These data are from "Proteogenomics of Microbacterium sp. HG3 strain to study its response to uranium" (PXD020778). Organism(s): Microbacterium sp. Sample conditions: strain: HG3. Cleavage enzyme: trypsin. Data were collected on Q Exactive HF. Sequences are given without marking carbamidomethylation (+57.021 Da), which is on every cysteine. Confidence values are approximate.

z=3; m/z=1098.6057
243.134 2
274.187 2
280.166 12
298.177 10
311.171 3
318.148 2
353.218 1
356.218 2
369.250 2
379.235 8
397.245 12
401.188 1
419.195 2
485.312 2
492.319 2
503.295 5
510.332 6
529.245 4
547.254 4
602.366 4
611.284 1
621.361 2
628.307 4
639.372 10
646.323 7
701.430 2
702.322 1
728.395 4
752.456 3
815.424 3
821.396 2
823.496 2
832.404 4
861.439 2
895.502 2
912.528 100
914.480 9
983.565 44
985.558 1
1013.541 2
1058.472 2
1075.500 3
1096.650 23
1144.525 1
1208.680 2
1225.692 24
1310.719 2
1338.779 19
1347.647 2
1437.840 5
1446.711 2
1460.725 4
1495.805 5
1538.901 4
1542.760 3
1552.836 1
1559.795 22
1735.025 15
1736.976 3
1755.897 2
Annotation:
  274.19 y2 +VR
  503.30 y4 +TQ
  602.37 y5 +V
  701.43 y6 +V
  912.53 y8 +PN
  983.57 y9 +A
  1096.65 y10 +L
  1225.69 y11 +E
  1338.78 y12 +I
  1437.84 y13 +V
  1538.90 y14 +T
  1735.03 y16 +PV
  318.15 b3 +LGM(ox)
  419.20 b4 +T
  547.25 b5 +Q
  646.32 b6 +V
  832.40 b7 +W
  1075.50 b9 +NE
  1347.65 b12 +SGK
  1460.73 b13 +L
  1559.80 b14 +V
  1755.90 b16 +PV
  895.50 y8-NH3
  1208.68 y11-NH3
  401.19 b4-H2O
  529.25 b5-H2O
  628.31 b6-H2O
  1058.47 b9-NH3
  1144.53 b10-H2O
  1542.76 b14-NH3
  243.13 internal IE
  280.17 internal PVT-H2O
  298.18 internal PVT
  311.17 internal PNV
  356.22 internal IEL
  397.25 internal VPVT
  510.33 internal PVTVI
  639.37 internal PVTVIE
Hits:
* LGM(ox)TQVWNESGKLVPVTVIELAPNVVTQVR: 99%
Mods: oxidation on M3
Molecular formula: C147H245N39O44S
Share of listed intensity explained: 86%
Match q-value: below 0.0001
Protein match: Large ribosomal subunit protein uL3 (rplC, A0AAJ5V914)
Position in protein: 17-46
Residues the ladder does not order: L1-M3, N8-E9, S10-K12, P15-V16, P23-N24, T27-Q28, V29-R30